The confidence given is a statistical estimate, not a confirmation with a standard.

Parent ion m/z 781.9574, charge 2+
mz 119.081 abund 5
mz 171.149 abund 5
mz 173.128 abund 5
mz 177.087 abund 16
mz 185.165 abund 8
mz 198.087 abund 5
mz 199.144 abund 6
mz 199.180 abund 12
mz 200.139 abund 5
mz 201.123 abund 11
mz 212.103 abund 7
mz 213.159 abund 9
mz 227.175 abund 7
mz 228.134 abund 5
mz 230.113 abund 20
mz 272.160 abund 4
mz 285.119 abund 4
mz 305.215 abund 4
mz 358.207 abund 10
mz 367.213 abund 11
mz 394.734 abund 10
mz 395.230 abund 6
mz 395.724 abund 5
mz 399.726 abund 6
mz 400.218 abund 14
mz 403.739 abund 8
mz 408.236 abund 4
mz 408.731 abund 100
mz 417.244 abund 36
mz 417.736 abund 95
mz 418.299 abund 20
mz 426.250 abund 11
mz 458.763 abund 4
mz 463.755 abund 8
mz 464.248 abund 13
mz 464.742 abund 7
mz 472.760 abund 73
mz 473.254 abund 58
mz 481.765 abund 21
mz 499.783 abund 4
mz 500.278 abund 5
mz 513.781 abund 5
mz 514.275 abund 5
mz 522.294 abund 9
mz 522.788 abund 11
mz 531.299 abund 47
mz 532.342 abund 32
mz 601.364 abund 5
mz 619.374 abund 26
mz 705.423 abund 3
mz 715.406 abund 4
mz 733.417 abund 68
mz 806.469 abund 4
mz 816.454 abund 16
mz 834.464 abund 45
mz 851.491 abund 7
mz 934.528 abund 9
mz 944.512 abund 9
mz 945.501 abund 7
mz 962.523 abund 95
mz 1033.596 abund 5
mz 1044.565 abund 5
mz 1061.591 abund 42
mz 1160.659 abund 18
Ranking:
- [TMTpro]-LNSNTQVVLLSA (0.99)
Chemical formula: C62[13C]7H120N16[15N]2O22 | Precursor error: +0.2 ppm | Intensity explained: 38% | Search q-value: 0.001 | Taxon: Homo sapiens | Specificity: one end was not made by the enzyme
Matched peaks: 177.087 is y2, 418.299 is b1, 532.342 is b2, 619.374 is b3, 733.417 is b4, 834.464 is b5, 962.523 is b6, 1061.591 is b7, 1160.659 is b8, 272.160 is y3-H2O, 601.364 is b3-H2O, 715.406 is b4-H2O, 816.454 is b5-H2O, 944.512 is b6-H2O, 945.501 is b6-NH3, 1044.565 is b7-NH3, 705.423 is a4, 806.469 is a5, 934.528 is a6, 1033.596 is a7, 305.215 is tag ion

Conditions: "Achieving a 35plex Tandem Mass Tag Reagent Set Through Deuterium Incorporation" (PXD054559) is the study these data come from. Taxonomy: Homo sapiens. Recorded for this sample: material: cells. Proteolysis was carried out with trypsin. Peptides were fragmented with HCD.